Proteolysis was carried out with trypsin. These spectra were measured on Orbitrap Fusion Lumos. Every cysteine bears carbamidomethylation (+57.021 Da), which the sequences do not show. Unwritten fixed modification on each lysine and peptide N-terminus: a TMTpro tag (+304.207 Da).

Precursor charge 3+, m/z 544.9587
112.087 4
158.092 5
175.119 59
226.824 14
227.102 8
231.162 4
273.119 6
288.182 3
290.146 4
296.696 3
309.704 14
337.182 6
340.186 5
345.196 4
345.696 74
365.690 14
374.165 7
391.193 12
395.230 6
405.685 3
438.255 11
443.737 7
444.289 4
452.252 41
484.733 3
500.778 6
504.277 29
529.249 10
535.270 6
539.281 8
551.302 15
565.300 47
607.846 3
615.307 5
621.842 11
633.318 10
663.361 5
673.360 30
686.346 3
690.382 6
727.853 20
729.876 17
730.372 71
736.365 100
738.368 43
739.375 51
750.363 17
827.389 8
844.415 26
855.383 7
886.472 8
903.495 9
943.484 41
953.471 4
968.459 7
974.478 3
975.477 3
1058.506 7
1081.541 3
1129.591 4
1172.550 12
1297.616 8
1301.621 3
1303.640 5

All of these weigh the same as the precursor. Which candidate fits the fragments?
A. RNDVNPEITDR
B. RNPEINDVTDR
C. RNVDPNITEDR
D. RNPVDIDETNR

Choice A (RNDVNPEITDR). Matches among the b and y ions: 23 for A, 9 for B, 12 for C and 6 for D.

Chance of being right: 0.99
Ions assigned: y1 175.119, y2 290.146, y3 391.193, y4 504.277, y5 633.318, y6 730.372, y6²⁺ 365.690, y7 844.415, y8 943.484, y9 1058.506, y10 1172.550, b1²⁺ 231.162, b2²⁺ 288.182, b3 690.382, b3²⁺ 345.696, b4²⁺ 395.230, b5 903.495, b5²⁺ 452.252, b6²⁺ 500.778, b7 1129.591, b7²⁺ 565.300, b8²⁺ 621.842, b10²⁺ 729.876, y1-NH3 158.092, y2-NH3 273.119, y3-NH3 374.165, y5-H2O 615.307, y7-NH3 827.389, b3-NH3 673.360, b3-NH3²⁺ 337.182, b5-NH3 886.472, b5-NH3²⁺ 443.737, b9-H2O²⁺ 663.361, precursor-NH3³⁺ 539.281, PE internal 227.102, PEI internal 340.186, imm R-NH3 112.087